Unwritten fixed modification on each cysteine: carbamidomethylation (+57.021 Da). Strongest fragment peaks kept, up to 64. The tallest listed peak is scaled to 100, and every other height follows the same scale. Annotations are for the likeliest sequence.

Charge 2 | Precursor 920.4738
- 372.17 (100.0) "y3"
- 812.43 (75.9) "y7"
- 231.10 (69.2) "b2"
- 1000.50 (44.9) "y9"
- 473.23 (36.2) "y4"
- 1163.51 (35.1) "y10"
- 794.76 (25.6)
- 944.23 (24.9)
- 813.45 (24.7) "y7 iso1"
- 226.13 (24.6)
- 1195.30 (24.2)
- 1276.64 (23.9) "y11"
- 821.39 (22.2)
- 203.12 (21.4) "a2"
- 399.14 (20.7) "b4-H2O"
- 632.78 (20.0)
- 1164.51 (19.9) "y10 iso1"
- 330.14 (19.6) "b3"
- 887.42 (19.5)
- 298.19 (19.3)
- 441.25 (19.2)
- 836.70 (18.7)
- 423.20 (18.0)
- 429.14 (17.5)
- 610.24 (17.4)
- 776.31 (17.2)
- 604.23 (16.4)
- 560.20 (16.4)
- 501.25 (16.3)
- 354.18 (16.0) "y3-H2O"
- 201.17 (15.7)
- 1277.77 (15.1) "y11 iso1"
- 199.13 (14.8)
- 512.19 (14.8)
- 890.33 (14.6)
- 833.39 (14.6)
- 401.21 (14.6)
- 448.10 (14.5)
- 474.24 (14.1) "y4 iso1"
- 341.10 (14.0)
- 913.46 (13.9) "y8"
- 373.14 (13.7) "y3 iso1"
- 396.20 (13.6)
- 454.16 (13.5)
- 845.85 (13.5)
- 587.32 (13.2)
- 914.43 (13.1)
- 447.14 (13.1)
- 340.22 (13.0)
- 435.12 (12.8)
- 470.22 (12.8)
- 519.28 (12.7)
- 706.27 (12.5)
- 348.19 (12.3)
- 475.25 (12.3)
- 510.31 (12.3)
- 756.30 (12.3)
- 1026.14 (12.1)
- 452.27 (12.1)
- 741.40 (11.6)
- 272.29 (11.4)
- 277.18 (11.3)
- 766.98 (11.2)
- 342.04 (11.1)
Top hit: TEVSFLYSTPELTPQK
ID confidence: almost certain, 99%
Modifications: none
Chemical formula: C84H130N18O28
Theoretical neutral mass: 1838.9302 Da
Error: +1.5 ppm
Matched intensity: 44%
Backbone bonds with an ion: 9 of 15
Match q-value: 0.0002

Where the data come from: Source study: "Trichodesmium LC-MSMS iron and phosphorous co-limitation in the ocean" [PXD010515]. The material is from Trichodesmium erythraeum IMS101. Sample conditions: strain: IMS101. The peptides result from digestion with trypsin. The measurements were made on Orbitrap Fusion. Fragments were measured at unit resolution, so match them within 0.5 m/z.